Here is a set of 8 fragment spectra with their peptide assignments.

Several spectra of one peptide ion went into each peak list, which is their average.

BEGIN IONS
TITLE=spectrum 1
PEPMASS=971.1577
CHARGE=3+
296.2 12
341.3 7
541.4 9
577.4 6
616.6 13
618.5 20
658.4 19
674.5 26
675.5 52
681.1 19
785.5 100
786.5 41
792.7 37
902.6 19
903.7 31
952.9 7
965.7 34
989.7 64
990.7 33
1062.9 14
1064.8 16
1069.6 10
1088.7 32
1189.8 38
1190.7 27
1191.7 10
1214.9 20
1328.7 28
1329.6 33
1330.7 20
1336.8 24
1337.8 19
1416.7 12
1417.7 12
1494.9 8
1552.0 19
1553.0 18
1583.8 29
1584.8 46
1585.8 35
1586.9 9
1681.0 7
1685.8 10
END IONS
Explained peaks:
y6 618.5
y7 +G 675.5
y9 +NL 902.6
y10 +S 989.7
y11 +V 1088.7
y12 +T 1189.8
y13 +F 1336.8
y15 +GT 1494.9
y16 +G 1552.0
y17 +E 1681.0
b7 785.5
b11 2+ 616.6
b12 2+ +E 681.1
b20 2+ 1062.9
y7-NH3 658.4
b17-H2O 2+ 903.7
b18-H2O 2+ 952.9
b7 isotope 786.5
y10 isotope 990.7
y12 isotope 1190.7
y13 isotope 1337.8
y16 isotope 1553.0
First choice: ARDNSLKPADYEGGTFTVSNLGGPFGIK
Probability: 90%
PTMs: none; Monoisotopic mass: 2910.4512 Da; Share of listed intensity explained: 60%; Residues whose order the peaks leave open: A1-K7, P8-Y11, G14-T15, G23-K28

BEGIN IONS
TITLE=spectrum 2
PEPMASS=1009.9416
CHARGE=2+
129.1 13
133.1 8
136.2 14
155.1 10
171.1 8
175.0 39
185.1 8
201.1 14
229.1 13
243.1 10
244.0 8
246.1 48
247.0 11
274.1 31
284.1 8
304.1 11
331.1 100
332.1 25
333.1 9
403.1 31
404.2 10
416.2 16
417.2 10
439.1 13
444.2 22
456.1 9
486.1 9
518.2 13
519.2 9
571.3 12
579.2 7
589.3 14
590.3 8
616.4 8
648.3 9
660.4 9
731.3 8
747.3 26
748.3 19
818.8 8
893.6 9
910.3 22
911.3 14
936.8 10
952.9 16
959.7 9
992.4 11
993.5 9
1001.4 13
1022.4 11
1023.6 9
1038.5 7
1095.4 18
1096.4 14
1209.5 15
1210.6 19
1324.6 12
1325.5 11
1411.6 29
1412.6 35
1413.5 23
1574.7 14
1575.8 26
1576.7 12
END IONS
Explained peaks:
y1 +R 175.0
y2 +E 304.1
y3 +V 403.1
y4 +D 518.2
y5 +A 589.3
y6 +A 660.4
y7 +S 747.3
y8 +Y 910.3
y9 +Q 1038.5
y10 +G 1095.4
y11 +N[Deamidated] 1210.6
y12 +D 1325.5
y13 +S 1412.6
b2 +C[Carbamidomethyl]L 274.1
b3 +G 331.1
b4 +L 444.2
y5-H2O 571.3
a1 133.1
a2 246.1
a4 416.2
a5 579.2
y3 isotope 404.2
y8 isotope 911.3
y10 isotope 1096.4
First choice: C[Carbamidomethyl]LGLYSDN[Deamidated]GQYSAADVER
Probability: 95%
PTMs: carbamidomethylation on C1 and deamidation on N8; Monoisotopic mass: 2017.8687 Da; Share of listed intensity explained: 52%; Residues whose order the peaks leave open: C1-L2

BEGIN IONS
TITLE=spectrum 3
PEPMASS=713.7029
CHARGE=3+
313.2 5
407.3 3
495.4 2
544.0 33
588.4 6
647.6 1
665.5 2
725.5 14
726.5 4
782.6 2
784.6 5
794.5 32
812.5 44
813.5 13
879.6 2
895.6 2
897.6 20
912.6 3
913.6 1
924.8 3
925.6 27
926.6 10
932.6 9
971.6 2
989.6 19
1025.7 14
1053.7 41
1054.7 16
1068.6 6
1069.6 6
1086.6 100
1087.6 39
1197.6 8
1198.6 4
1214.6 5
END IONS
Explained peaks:
y4 588.4
y8 932.6
y9 +G 989.6
y9 2+ 495.4
y10 +P 1086.6
y10 2+ 544.0
y11 +Q 1214.6
b7 725.5
b8 +S 812.5
b9 +I 925.6
b10 +Q 1053.7
y10-H2O 1068.6
y11-NH3 1197.6
b8-H2O 794.5
a8 784.6
a9 897.6
a10 1025.7
b7 isotope 726.5
b8 isotope 813.5
b9 isotope 926.6
b10 isotope 1054.7
y10 isotope 1087.6
y11-NH3 isotope 1198.6
First choice: EGRPTLASIQPGGTVSFEHR
Probability: 90%
PTMs: none; Monoisotopic mass: 2138.0869 Da; Share of listed intensity explained: 94%; Residues whose order the peaks leave open: E1-A7, G13-S16, F17-R20

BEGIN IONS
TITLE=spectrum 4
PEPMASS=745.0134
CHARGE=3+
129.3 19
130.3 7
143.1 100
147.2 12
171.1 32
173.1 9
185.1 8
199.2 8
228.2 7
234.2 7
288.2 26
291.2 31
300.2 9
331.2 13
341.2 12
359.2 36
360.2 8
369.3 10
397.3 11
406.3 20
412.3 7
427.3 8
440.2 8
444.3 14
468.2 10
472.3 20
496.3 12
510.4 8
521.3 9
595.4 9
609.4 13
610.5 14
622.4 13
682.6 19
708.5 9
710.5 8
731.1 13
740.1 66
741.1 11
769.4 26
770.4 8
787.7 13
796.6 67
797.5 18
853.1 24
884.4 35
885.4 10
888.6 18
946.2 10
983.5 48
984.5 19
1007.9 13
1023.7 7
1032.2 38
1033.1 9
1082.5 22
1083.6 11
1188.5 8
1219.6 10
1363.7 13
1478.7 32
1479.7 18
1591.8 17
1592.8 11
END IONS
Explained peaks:
y1 +K 147.2
y2 +S 234.2
y3 +G 291.2
y4 +D 406.3
y5 +D 521.3
y6 +T 622.4
y7 +F 769.4
y8 +D 884.4
y9 +V 983.5
y10 +V 1082.5
y11 +H 1219.6
y11 2+ 610.5
y13 +GS 1363.7
y13 2+ 682.6
y14 +N[Deamidated] 1478.7
y14 2+ 740.1
y15 +L 1591.8
y15 2+ 796.6
y16 2+ +I 853.1
y17 2+ +A 888.6
y18 2+ +D 946.2
y20 2+ +GD 1032.2
b2 +AV 171.1
b3 +G 228.2
y14-H2O 2+ 731.1
y15-H2O 2+ 787.7
b5-H2O 440.2
a2 143.1
y7 isotope 770.4
y8 isotope 885.4
y9 isotope 984.5
y10 isotope 1083.6
y14 isotope 1479.7
y15 isotope 1592.8
First choice: AVGDDAILN[Deamidated]GSHVVDFTDDGSK
Probability: 99%
PTMs: deamidation on N9; Monoisotopic mass: 2232.0182 Da; Share of listed intensity explained: 69%; Residues whose order the peaks leave open: A1-V2, G10-S11

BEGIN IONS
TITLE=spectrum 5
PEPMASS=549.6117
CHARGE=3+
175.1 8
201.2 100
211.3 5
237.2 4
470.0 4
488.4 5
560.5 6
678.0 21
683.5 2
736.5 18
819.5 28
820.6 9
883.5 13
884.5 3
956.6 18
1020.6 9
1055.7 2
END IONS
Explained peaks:
y1 +R 175.1
y4 +EAL 488.4
y6 +TF 736.5
y7 +M[Oxidation] 883.5
y8 +H 1020.6
y9 2+ +V 560.5
b2-H2O 211.3
a2 201.2
y7 isotope 884.5
First choice: DIVEAVHM[Oxidation]TFEALR
Probability: 90%
PTMs: oxidation on M8; Monoisotopic mass: 1645.8134 Da; Share of listed intensity explained: 65%; Residues whose order the peaks leave open: D1-A5, T9-F10, E11-L13

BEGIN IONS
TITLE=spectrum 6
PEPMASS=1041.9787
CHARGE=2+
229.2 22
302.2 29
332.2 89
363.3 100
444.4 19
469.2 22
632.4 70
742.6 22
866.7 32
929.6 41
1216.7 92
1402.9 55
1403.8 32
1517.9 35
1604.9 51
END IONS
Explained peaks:
y3 +TDK 363.3
y6 +VAV 632.4
y9 +ILA 929.6
y12 +DGD 1216.7
y13 +W 1402.9
y14 +D 1517.9
y15 +S 1604.9
b3 +DSE 332.2
y4-H2O 444.4
y13 isotope 1403.8
First choice: DSEFSDWDGDILAVAVTDK
Probability: 90%
PTMs: none; Monoisotopic mass: 2081.9429 Da; Share of listed intensity explained: 82%; Residues whose order the peaks leave open: D1-E3, D8-D10, I11-A13, V14-V16, T17-K19

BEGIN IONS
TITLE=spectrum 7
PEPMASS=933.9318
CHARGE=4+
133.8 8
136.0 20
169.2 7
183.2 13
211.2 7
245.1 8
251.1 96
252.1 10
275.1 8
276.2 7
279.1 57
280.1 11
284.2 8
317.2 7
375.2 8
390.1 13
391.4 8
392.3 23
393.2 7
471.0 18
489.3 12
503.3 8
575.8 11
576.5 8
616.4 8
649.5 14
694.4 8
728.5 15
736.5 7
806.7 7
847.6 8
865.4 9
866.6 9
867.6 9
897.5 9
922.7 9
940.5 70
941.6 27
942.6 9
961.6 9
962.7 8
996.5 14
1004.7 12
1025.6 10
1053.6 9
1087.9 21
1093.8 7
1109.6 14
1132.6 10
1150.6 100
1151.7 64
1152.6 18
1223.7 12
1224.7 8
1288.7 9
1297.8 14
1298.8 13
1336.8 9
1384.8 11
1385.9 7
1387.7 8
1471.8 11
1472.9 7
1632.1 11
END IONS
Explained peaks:
y2 +HK 284.2
y6 728.5
y8 +PD 940.5
y8 2+ 471.0
y9 +L 1053.6
y10 +P 1150.6
y10 2+ 575.8
y11 +F 1297.8
y11 2+ 649.5
y12 +S 1384.8
y13 +S 1471.8
y13 2+ 736.5
b2 +DY 279.1
b3 +I 392.3
b11 1288.7
b12 +V 1387.7
b12 2+ 694.4
y10-H2O 1132.6
a2 251.1
imm Y 136.0
b3 isotope 393.2
y8 isotope 941.6
y10 isotope 1151.7
y11 isotope 1298.8
y12 isotope 1385.9
y13 isotope 1472.9
First choice: DYIMEDSPSHIVLLNC[Carbamidomethyl]DVC[Carbamidomethyl]SSFPLPDMLEAHK
Probability: 90%
PTMs: carbamidomethylation on C16 and carbamidomethylation on C19; Monoisotopic mass: 3731.6980 Da; Share of listed intensity explained: 64%; Residues whose order the peaks leave open: D1-Y2, M4-I11, L13-C19, P25-D26, M27-A30, H31-K32

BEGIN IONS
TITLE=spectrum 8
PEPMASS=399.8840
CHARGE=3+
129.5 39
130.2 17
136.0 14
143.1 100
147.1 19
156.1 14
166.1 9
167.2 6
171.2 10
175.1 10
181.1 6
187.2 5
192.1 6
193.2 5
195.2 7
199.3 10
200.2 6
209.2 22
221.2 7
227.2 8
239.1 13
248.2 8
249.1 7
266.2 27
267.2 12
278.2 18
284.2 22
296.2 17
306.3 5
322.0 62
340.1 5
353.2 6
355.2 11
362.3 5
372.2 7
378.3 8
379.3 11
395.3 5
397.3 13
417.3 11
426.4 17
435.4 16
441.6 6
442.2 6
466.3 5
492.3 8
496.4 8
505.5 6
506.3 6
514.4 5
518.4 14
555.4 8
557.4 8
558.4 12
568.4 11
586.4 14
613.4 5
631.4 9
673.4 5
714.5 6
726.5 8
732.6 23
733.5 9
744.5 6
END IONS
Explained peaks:
y1 +K 147.1
y2 +H 284.2
y3 +A 355.2
y4 +Y 518.4
y5 +I 631.4
y6 +T 732.6
y7 2+ +H 435.4
y9 2+ +SA 514.4
b2 +AV 171.2
b5 +SAH 466.3
y2-H2O 266.2
y7-H2O 2+ 426.4
a2 143.1
imm Y 136.0
y6 isotope 733.5
First choice: AVSAHTIYAHK
Probability: 99%
PTMs: none; Monoisotopic mass: 1196.6302 Da; Share of listed intensity explained: 37%; Residues whose order the peaks leave open: A1-V2, S3-A4

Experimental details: The specimen is from Zea mays. Fragmented by HCD. Fragment m/z values are accurate only to about 0.5.